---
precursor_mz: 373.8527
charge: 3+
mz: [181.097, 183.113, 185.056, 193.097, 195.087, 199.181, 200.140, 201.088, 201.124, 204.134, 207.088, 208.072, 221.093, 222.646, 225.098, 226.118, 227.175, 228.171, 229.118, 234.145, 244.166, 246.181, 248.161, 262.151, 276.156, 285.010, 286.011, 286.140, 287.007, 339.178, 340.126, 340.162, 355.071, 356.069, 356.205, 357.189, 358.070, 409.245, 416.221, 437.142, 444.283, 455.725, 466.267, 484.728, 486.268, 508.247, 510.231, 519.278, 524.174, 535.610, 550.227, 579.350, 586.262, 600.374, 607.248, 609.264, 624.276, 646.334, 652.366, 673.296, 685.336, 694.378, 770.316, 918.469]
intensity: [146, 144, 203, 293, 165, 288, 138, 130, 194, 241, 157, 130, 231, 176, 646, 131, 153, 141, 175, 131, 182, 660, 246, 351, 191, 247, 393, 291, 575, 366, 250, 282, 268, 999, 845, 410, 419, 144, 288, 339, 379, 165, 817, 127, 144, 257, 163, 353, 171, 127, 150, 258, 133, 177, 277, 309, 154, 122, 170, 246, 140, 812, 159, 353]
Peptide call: SNSHDLGYVK
Estimated confidence: 0.99
Close rivals: none close
Modified residues: none
Elemental formula: C48H74N14O17
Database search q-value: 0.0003
From protein: Importin subunit beta-2 (KAP104, P38217)
Organism: Saccharomyces cerevisiae
Stretches of unproven order: S1-N2, V9-K10
Explained peaks: 185.06: b2-NH3, 228.17: y2-H2O, 246.18: y2, 286.14: internal DLG, 339.18: y6-NH3++, 340.13: internal SHD, 409.25: y3, 416.22: y7++, 466.27: y4, 508.25: y9-NH3++, 524.17: b5-NH3, 579.35: y5, 694.38: y6, 918.47: y8

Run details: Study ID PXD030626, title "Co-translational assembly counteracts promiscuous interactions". Sampled organism(s): Saccharomyces cerevisiae. Conditions of this sample: material: affinity pull-down eluate. The enzyme used for digestion was trypsin. These spectra were measured on Orbitrap Fusion Lumos. Multiply charged fragments may be listed at their singly charged m/z, since the data were charge-deconvoluted.